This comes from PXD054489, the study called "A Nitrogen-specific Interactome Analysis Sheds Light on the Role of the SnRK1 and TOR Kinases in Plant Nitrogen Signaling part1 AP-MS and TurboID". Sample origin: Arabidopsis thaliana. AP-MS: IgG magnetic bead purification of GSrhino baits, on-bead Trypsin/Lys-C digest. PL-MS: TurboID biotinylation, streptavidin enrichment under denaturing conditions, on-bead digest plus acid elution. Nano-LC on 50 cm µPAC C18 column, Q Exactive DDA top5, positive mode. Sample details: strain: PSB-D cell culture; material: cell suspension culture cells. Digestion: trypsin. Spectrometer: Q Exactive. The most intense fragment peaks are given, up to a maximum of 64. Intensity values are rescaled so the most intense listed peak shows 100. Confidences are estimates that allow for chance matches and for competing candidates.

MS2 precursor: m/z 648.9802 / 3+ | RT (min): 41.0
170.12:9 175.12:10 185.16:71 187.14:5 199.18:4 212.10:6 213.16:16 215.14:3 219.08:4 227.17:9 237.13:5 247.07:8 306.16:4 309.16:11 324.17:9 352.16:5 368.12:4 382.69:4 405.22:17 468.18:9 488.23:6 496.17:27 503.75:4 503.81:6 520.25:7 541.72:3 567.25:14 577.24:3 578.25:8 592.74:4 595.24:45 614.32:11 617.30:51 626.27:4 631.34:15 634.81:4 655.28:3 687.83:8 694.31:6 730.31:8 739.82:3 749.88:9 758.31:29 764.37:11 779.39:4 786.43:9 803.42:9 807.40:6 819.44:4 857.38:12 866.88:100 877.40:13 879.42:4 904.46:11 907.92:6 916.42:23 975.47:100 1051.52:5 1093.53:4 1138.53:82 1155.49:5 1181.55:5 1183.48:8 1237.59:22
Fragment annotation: 175.12: y1 +R, 306.16: y2 +M, 405.22: y3 +V, 520.25: y4 +D, 617.30: y5 +P, 309.16: y5(2+), 764.37: y6 +F, 382.69: y6(2+), 975.47: y8 +PN, 488.23: y8(2+), 1138.53: y9 +Y, 1237.59: y10 +V, 687.83: y11(2+) +H, 866.88: y15(2+), 916.42: y16(2+) +V, 213.16: b2 +LV, 807.40: b8, 1181.55: b11 +YPN, 907.92: y16-NH3(2+), 877.40: b16-NH3(2+), 185.16: a2, 212.10: int PN, 237.13: int HV, 352.16: int DHV, 368.12: int DDH
Putative IDs:
- LVGADDHVYPNFPDVMR (confident)
Mods: none
Molecular formula: C87H129N23O26S
Calculated mass: 1943.9200 Da
Matched intensity: 63%
Observed mass: 1943.919 Da